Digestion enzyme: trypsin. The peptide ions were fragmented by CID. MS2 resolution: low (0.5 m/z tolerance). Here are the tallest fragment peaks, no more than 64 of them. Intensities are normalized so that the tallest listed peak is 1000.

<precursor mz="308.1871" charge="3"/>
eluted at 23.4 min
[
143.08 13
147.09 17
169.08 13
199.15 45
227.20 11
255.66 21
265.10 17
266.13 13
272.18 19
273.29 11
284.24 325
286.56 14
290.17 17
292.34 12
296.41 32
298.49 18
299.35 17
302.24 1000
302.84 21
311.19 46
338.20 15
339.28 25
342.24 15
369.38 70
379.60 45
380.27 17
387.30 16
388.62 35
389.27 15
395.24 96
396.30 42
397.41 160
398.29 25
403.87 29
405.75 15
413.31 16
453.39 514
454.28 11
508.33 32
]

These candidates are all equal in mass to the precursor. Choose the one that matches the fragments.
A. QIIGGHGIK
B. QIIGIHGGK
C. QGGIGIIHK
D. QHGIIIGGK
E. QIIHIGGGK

QGGIGIIHK, labeled C. The b and y ions that match come to 7 for A, 7 for B, 9 for C, 4 for D and 5 for E.

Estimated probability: 99%
Fragment matches:
y2+: 284.24
precursor-H2O+++: 302.24
b7-H2O++: 311.19
y7++: 369.38
b5-H2O+: 395.24
y3+: 397.41
y3+ 13C: 398.29
b6-H2O+: 508.33